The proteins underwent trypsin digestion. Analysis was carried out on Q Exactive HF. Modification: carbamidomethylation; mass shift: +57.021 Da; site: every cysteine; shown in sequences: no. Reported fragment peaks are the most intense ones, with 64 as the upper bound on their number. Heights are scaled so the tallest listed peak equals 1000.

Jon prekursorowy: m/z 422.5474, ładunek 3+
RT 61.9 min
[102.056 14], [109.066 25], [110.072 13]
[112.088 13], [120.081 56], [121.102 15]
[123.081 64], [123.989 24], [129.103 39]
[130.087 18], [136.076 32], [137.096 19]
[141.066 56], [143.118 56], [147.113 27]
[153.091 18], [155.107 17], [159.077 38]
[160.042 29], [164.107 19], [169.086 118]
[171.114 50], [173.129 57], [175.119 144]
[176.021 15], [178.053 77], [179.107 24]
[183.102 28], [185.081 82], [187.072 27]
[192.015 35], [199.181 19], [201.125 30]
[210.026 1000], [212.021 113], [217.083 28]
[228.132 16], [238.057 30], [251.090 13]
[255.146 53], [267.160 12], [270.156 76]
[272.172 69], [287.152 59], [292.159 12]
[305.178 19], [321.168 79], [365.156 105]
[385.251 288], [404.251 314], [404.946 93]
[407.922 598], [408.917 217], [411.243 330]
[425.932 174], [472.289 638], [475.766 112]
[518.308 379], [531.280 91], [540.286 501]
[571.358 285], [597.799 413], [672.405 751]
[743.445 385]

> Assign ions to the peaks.
540.286 y_8++ | 597.799 y_9++ | 518.308 y_4 | 411.243 y_6++ | 175.119 y_1 | 475.766 y_7++ | 531.280 y_8-H2O++ | 120.081 immonium F | 159.077 a_2 | 187.072 b_2 | 102.056 immonium E | 112.088 immonium R-NH3

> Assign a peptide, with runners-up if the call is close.
ADEEFRPFVR
Conf.: 99%

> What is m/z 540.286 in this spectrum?
Identity of m/z 540.286: y_8++ - the last 8 residues (EEFRPFVR), charge 2+.

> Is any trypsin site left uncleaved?
None present.

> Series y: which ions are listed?
y1, y4, y6, y7, y8 and y9.